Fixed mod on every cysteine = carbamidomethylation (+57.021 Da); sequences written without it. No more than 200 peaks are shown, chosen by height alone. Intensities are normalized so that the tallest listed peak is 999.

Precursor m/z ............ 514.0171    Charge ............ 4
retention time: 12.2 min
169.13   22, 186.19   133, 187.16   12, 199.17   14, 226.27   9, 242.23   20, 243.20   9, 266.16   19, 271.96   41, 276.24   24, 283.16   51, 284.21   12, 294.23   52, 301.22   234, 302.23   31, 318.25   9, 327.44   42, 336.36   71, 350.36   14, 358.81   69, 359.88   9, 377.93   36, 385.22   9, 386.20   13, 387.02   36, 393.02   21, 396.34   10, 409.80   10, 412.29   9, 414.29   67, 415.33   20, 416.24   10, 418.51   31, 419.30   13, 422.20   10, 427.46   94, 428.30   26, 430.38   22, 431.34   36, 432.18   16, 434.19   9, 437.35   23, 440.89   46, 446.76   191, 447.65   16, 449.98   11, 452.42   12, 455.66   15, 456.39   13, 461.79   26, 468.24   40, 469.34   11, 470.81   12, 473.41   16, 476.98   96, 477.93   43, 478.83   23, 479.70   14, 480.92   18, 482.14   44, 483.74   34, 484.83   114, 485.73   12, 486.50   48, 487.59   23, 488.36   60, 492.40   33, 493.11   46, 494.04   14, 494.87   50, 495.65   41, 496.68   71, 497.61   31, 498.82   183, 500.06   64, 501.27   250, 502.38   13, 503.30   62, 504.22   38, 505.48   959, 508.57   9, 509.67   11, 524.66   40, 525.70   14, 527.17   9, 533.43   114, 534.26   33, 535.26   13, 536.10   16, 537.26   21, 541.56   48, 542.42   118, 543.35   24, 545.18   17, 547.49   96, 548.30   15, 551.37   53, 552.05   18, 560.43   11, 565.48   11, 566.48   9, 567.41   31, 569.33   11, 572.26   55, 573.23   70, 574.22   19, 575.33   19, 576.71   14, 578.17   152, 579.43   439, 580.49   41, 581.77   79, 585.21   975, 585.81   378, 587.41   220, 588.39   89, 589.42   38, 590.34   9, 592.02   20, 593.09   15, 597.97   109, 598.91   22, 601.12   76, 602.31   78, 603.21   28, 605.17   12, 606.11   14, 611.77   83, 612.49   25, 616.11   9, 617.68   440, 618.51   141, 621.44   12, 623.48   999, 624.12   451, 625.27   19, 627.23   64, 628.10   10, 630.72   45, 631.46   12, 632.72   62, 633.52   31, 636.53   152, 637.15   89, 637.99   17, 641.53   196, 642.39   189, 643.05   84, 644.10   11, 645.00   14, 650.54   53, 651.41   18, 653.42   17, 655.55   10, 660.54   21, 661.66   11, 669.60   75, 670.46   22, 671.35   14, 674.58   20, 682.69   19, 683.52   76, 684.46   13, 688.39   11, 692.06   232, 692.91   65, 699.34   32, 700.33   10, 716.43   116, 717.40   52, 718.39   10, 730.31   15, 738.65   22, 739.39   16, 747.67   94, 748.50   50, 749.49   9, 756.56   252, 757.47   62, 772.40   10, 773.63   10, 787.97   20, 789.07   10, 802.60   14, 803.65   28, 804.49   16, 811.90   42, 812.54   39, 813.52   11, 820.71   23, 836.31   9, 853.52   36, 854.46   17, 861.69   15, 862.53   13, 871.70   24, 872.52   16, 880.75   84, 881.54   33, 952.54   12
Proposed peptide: GKDLKETSEIVHNGNHFK - 99%
Elemental formula: C89H141N27O29 | Precursor error: +0.2 ppm | Share of listed intensity explained: 38% | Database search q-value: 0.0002 | From protein: Fatty acid-binding protein, liver (FABP1, F6UL59)
Matched peaks: y16^3+ 623.48, y15^3+ 585.21, y13^2+ 756.56, b3 301.22, y12^2+ 692.06, b16^3+ 587.41, y11^2+ 641.53, b12^3+ 446.76, b17^3+ 636.53, b2 186.19, b5 542.42, y6 716.43, b13^3+ 484.83, y9^2+ 533.43, y10^2+ 597.97, y8^2+ 476.98, y14^3+ 547.49, y7^2+ 427.46, y13-H2O^2+ 747.67, b16^2+ 880.75, y5 602.31, y2 294.23, y6 13C 717.40, y7 853.52, y3 431.34, y5 13C 603.21, b5 13C 543.35, y7 13C 854.46

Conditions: The origin of the sample is Equus caballus. The digestion used trypsin. Source instrument: Orbitrap Fusion. Expect fragment mass errors of up to 0.5 m/z.